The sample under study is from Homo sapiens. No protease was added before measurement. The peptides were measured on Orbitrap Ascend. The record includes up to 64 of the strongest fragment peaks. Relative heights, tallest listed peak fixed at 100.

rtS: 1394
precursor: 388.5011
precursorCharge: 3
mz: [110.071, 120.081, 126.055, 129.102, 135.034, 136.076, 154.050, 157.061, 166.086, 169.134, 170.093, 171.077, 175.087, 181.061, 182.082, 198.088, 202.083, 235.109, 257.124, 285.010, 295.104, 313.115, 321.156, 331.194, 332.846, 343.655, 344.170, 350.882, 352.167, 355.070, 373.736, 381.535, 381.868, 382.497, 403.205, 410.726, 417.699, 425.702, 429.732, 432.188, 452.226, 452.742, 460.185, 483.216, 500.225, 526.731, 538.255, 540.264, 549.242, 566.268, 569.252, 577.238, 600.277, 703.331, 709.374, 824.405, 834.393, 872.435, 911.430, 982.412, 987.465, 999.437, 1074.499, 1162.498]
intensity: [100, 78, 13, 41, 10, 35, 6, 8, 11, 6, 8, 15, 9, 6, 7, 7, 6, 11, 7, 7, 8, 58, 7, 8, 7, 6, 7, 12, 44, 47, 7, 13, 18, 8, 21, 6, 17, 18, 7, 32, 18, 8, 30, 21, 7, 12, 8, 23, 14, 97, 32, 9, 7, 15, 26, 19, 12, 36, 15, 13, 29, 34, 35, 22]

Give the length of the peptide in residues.
A total of 9 residues.

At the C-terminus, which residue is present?
Y (tyrosine).

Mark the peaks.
{"H immonium": 110.071, "F immonium": 120.081, "Y immonium": 136.076, "a(2)": 171.077, "b(2)-H2O": 181.061, "y(1)": 182.082, "y(2)-NH3": 321.156, "y(5)-NH3(2+)": 343.655, "y(5)(2+)": 352.167, "precursor-H2O(3+)": 382.497, "y(6)(2+)": 425.702, "y(3)": 452.226, "y(7)(2+)": 483.216, "y(8)(2+)": 526.731, "y(4)-NH3": 549.242, "y(4)": 566.268, "y(5)": 703.331, "b(8)": 982.412}

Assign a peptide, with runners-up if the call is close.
{"[Gln->pyro-Glu]-QSDFHNNRY": 0.99}

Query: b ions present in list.
b8.

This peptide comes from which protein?
Macrophage colony-stimulating factor 1 receptor (CSF1R, P07333), residues 249 to 257.